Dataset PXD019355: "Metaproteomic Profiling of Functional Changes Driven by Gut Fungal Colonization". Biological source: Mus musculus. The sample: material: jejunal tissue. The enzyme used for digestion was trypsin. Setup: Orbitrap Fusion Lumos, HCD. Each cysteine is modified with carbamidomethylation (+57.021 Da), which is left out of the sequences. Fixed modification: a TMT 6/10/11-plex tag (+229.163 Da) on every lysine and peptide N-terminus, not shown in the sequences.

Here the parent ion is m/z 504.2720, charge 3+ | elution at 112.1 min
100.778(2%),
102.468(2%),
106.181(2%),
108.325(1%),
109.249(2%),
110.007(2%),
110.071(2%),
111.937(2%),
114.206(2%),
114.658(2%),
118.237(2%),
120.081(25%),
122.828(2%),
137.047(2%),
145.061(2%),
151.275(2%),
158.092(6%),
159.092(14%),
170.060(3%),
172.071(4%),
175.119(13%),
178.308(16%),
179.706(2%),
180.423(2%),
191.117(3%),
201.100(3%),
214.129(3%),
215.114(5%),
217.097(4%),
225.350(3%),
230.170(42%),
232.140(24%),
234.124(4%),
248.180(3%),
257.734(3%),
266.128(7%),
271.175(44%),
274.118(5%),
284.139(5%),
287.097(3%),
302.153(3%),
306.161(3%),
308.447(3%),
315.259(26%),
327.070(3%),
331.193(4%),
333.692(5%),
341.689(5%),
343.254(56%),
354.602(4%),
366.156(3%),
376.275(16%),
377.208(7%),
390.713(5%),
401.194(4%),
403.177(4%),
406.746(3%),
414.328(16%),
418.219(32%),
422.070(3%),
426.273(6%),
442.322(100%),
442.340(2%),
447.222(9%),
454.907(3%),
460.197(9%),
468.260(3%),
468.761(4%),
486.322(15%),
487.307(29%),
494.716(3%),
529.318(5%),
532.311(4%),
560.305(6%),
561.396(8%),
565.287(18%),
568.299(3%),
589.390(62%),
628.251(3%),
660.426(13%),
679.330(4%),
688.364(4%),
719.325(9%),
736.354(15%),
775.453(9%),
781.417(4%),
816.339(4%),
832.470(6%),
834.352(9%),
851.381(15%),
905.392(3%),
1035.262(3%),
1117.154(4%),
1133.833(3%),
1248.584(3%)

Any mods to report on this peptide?
No, there is none to report.

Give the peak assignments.
y1 +R: 175.12
y2 +G: 232.14
y3 +W: 418.22
y4 +F: 565.29
y5 +N: 679.33
y6 +G: 736.35
y7 +D: 851.38
b1 +I: 343.25
b2 +V: 442.32
b3 +F: 589.39
b4 +A: 660.43
b5 +D: 775.45
b6 +G: 832.47
y1-17: 158.09
y2-18: 214.13
y2-17: 215.11
y3-17: 401.19
y3-17^2: 201.10
y6-17: 719.33
y7-17: 834.35
y8-17: 905.39
a1: 315.26
a2: 414.33
a3: 561.40
int. GN: 172.07
int. DGN: 287.10
immonium F: 120.08
immonium W: 159.09
tag ion: 230.17

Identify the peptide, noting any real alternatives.
IVFADGNFWGR
Confidence: high